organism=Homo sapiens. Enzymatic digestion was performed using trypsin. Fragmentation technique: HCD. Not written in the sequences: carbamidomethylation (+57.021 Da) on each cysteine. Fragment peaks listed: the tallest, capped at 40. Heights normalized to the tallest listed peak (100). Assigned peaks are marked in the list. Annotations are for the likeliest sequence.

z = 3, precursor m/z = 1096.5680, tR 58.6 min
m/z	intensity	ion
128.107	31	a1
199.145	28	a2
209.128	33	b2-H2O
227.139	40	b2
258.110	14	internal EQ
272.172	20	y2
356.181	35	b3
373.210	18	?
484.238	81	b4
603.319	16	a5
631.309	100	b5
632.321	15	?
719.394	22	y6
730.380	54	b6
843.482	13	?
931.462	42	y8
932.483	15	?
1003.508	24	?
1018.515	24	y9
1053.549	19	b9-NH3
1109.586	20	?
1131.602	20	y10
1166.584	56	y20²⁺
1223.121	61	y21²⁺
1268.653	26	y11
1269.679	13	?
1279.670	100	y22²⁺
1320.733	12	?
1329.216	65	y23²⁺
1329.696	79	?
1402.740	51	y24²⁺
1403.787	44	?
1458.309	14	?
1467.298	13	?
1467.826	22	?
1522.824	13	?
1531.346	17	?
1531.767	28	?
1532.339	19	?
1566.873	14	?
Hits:
1. [Acetyl]-LAEQFVLLNLVYETTDKHLSPDGQYVPR, strong
Mods: acetylation on the N-terminus | Chemical formula: C150H231N37O46 | Theoretical neutral mass: 3286.6874 Da | Intensity explained: 70% | Bond coverage: 13 of 27 | From protein: Anterior gradient protein 2 homolog (AGR2, O95994) | Residues: 100-127 | Taxon: Homo sapiens | Observed mass: 3286.682 Da